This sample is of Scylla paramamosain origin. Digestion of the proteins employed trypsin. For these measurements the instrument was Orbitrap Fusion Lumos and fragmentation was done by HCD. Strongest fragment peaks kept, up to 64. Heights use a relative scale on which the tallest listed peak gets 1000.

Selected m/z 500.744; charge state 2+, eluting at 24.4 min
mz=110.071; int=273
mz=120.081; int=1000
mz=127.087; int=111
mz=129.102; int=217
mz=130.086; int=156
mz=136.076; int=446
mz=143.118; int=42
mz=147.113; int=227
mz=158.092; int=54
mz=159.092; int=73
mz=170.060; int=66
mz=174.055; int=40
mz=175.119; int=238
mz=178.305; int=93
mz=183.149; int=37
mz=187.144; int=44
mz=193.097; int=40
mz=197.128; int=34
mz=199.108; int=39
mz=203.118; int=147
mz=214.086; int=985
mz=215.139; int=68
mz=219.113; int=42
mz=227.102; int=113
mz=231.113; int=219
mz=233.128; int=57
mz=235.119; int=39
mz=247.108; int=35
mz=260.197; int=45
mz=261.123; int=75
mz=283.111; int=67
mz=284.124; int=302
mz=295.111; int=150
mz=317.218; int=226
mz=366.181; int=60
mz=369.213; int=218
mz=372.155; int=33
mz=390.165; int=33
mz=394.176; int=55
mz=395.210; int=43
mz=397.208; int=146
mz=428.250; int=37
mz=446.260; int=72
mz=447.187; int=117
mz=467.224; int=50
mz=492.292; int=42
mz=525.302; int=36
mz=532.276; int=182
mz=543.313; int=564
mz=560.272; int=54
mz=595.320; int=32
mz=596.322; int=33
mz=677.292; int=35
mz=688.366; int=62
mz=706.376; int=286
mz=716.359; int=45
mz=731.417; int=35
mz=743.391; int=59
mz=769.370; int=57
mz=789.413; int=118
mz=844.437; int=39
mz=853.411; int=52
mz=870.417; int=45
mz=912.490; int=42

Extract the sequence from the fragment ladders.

The precursor appears at m/z 500.744 with charge 2+; its neutral mass is 999.473 Da.

The y series is read from the C-terminus and starts from water plus a proton (19.018):
y1 147.113: +128.095 = K
y2 260.197: +113.084 = L/I
y3 317.218: +57.021 = G
y4 446.260: +129.042 = E
y5 543.313: +97.053 = P
y6 706.376: +163.063 = Y
y7 853.411: +147.035 = M(+15.99)
From the final y ion to the full peptide (MH+): 147.07 = F

The matched peptide reads FM(ox)YPEGIK and has a calculated mass of 999.474 Da. The masses do not tell L from I, so that choice is not read from the ladders.

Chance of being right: 99%
Interpreted peaks:
* 120.081 = imm(F)
* 129.102 = y1-H2O
* 130.086 = y1-NH3
* 136.076 = imm(Y)
* 147.113 = y1
* 231.113 = b2-CH4SO
* 260.197 = y2
* 284.124 = internal PEG
* 295.111 = b2
* 317.218 = y3
* 372.155 = internal YPE-H2O
* 390.165 = internal YPE
* 394.176 = b3-CH4SO
* 397.208 = internal PEGI
* 428.250 = y4-H2O
* 446.260 = y4
* 447.187 = internal YPEG
* 525.302 = y5-H2O
* 543.313 = y5
* 677.292 = b6-CH4SO
* 688.366 = y6-H2O
* 706.376 = y6
* 789.413 = y7-CH4SO
* 853.411 = y7